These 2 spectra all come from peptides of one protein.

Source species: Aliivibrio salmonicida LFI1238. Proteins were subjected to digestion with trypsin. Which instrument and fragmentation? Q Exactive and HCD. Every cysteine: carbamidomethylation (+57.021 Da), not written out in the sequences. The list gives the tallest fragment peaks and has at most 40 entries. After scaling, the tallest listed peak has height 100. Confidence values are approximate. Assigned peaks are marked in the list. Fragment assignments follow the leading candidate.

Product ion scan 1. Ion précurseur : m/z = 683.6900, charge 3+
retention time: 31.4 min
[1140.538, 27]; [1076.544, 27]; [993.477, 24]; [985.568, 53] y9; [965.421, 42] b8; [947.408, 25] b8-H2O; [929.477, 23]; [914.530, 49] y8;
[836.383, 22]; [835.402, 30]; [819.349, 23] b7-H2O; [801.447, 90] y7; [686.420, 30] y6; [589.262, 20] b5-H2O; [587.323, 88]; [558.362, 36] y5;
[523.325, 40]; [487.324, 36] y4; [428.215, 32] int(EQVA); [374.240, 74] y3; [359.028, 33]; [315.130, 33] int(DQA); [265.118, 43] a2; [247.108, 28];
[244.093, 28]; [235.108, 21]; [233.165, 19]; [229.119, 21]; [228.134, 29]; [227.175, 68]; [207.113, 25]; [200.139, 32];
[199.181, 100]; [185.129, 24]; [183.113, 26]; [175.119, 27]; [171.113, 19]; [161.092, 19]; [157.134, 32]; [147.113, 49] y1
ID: EYAKDTEQVALDQAINIK, 99%

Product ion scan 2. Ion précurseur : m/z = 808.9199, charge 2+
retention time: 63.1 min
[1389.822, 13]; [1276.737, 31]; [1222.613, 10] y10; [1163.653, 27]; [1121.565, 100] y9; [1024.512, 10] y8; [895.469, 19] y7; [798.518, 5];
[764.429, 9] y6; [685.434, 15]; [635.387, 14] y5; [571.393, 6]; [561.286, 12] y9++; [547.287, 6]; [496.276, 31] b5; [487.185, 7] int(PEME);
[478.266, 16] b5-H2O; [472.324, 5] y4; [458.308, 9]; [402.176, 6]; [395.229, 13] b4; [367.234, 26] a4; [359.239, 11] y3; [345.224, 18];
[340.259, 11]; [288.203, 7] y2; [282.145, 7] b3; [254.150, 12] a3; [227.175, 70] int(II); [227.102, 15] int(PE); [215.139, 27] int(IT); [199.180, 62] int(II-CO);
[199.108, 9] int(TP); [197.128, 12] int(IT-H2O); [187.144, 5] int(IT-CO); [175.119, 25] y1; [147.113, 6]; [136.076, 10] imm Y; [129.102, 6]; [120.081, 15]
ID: (-17.03)-QGIITPEMEYIAIR, 99%

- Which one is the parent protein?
  Phosphomethylpyrimidine synthase (thiC, B6EGV1).

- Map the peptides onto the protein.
  QGIITPEMEYIAIR (152-165), EYAKDTEQVALDQAINIK (596-613).

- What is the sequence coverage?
  32 of 648 amino acid residues (5%).